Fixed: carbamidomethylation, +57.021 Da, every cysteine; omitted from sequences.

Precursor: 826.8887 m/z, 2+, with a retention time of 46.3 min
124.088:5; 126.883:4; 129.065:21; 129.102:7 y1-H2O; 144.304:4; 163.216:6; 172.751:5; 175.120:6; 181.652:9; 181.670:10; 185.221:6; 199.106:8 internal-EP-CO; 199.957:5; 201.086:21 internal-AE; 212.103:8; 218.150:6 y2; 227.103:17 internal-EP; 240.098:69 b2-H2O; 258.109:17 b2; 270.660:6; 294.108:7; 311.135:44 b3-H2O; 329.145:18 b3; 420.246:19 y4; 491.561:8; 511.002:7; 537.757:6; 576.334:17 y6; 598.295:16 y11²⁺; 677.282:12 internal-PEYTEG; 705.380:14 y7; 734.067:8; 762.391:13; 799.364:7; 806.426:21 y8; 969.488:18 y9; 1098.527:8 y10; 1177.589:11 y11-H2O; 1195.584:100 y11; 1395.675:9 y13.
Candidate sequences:
1) EQAEPEYTEGVTTAK: confident
Molecular formula: C70H109N17O29
Calculated mass: 1651.7577 Da
Bonds covered: 10 of 14
Species: Mycobacterium tuberculosis
Neutral mass: 1651.763 Da
Order not shown by the fragments: E1-Q2, G10-V11, A14-K15

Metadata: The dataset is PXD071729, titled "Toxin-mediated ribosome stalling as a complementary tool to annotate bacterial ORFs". The sample analysed here came from Mycobacterium tuberculosis H37Rv. For digestion, trypsin was used. Source instrument: Orbitrap Eclipse.